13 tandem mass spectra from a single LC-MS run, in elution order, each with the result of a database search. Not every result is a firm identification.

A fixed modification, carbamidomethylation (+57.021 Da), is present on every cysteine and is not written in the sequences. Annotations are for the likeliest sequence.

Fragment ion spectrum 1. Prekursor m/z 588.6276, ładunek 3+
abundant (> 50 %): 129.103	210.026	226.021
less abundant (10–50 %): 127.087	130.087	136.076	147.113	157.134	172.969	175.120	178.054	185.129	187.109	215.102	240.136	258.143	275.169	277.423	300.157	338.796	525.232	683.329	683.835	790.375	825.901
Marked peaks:
- 129.103: y1-H2O
- 825.901: y15++
- 157.134: a2
- 790.375: y14++
- 147.113: y1
- 300.157: b3
- 130.087: y1-NH3
- 683.835: y12++ M+1
- 185.129: b2
- 275.169: y2
- 683.329: y12++
- 258.143: y2-NH3
Suggested sequence: IADVSDSDTSQKELQK [strong, 90%]
Modifications: none
Error: +1.4 ppm
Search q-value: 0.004

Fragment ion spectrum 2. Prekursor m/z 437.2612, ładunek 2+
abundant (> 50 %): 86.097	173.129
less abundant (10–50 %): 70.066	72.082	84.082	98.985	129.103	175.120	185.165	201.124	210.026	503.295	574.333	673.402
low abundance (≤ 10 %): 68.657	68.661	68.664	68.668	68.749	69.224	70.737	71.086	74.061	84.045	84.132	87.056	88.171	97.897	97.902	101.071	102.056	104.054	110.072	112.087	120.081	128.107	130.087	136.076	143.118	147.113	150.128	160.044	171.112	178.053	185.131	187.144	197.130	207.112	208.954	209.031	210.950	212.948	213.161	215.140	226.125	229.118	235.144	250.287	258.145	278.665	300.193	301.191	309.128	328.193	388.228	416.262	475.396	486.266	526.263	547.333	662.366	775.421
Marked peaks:
- 173.129: a2
- 86.097: immonium L/I
- 72.082: immonium V
- 201.124: b2
- 574.333: y6
- 673.402: y7
- 503.295: y5
- 175.120: y1
- 185.165: int. IV-CO
- 171.112: int. VA
- 416.262: y4
- 143.118: int. VA-CO
- 300.193: b3
- 213.161: int. IV
- 258.145: int. VAS
- 278.665: y6-H2O++
- 112.087: immonium R-NH3
- 185.131: int. LA
- 486.266: y5-NH3
Suggested sequence: SIVASGLAR [moderate, 70%]

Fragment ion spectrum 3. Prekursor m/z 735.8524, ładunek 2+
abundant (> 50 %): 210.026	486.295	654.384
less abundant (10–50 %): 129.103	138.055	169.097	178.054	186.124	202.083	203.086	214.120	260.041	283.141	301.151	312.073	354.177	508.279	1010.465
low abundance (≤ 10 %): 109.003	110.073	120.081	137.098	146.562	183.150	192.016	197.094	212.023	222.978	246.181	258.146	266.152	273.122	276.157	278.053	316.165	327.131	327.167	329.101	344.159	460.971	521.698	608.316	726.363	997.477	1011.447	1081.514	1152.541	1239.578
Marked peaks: none
Suggested sequence: none found

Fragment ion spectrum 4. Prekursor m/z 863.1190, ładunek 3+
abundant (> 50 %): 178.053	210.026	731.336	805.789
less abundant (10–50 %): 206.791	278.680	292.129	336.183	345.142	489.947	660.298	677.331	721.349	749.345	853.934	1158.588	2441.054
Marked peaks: none
Suggested sequence: unknown

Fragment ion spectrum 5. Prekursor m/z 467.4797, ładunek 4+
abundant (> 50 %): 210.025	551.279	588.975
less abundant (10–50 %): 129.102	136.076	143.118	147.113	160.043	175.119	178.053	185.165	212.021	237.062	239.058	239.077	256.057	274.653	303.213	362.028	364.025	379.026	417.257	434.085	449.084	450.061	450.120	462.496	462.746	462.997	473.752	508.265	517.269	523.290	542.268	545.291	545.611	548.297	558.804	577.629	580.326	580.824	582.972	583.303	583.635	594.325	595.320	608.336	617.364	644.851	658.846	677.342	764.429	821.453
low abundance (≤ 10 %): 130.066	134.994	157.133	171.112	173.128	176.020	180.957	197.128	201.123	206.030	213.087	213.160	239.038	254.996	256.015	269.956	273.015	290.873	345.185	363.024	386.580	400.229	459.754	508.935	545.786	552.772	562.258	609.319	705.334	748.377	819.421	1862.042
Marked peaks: none
Suggested sequence: no confident match

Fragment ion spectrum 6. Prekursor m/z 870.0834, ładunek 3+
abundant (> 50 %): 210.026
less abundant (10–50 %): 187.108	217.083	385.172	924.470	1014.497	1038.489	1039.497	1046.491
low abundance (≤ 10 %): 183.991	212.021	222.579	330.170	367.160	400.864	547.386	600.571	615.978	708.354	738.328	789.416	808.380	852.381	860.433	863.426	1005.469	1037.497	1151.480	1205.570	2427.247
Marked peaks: none
Suggested sequence: unassigned

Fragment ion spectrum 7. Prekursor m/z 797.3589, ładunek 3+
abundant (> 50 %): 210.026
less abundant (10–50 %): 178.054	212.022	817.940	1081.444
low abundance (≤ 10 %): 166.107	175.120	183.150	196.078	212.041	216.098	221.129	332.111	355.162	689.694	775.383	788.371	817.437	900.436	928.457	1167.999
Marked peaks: none
Suggested sequence: unidentified

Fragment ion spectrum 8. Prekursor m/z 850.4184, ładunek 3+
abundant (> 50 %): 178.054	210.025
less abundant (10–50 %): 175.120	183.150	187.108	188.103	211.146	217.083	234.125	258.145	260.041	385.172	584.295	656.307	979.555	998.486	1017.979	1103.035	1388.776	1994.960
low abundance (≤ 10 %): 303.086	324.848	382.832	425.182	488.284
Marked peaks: none
Suggested sequence: not identified

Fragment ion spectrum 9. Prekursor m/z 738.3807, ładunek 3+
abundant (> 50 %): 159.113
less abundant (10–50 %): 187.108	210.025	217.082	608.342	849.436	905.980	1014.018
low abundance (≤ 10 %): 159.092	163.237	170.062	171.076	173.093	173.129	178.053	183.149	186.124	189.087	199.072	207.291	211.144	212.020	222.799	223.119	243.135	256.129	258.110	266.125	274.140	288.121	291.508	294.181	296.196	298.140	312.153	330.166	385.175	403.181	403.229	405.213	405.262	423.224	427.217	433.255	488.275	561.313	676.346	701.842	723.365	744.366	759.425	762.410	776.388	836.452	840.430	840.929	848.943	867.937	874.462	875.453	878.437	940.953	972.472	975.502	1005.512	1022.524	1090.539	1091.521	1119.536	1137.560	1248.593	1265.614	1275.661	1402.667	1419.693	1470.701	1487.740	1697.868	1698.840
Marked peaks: none
Suggested sequence: no reliable match

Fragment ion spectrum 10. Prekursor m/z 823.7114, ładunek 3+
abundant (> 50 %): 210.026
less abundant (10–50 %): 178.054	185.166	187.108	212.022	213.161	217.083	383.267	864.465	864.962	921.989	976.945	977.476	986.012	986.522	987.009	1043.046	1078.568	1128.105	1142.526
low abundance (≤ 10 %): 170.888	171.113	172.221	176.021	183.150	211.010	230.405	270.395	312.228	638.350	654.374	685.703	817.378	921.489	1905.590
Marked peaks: none
Suggested sequence: unidentified

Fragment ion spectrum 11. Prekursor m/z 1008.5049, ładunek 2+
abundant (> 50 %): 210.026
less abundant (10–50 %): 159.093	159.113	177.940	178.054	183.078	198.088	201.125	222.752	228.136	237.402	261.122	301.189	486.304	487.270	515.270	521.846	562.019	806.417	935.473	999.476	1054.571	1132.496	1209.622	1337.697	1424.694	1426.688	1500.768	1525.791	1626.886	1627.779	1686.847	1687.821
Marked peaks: none
Suggested sequence: unassigned

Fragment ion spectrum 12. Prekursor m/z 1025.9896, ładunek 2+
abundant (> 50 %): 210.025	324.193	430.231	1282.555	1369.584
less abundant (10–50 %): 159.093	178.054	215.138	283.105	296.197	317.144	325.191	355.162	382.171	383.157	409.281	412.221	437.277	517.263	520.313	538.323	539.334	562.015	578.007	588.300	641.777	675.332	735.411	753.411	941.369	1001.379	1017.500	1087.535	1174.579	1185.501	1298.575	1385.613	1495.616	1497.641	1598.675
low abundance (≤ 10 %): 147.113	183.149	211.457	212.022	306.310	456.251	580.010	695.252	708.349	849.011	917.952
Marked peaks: none
Suggested sequence: unidentified

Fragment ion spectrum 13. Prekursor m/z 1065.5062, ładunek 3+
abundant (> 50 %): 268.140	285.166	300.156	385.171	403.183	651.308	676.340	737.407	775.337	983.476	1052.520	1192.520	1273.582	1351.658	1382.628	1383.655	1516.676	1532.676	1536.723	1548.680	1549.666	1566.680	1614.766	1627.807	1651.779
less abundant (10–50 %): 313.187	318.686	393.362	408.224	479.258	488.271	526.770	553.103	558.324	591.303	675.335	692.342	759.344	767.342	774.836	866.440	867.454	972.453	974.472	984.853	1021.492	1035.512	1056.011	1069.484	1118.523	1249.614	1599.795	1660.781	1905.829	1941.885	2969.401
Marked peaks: none
Suggested sequence: no reliable match

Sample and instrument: Sampled organism(s): Arabidopsis thaliana. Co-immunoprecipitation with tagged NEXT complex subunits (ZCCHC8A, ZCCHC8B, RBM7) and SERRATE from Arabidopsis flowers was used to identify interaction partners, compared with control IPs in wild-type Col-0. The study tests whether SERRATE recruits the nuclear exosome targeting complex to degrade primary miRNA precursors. Flowers ground in liquid nitrogen, lysed, anti-GFP or anti-FLAG magnetic microbead IP (μMACS), elution, trypsin digestion; nanoLC-MS/MS on EASY-nanoLC-1000 with Q Exactive Plus; Mascot/Proline, spectral counting. Peptides were produced with trypsin as the protease.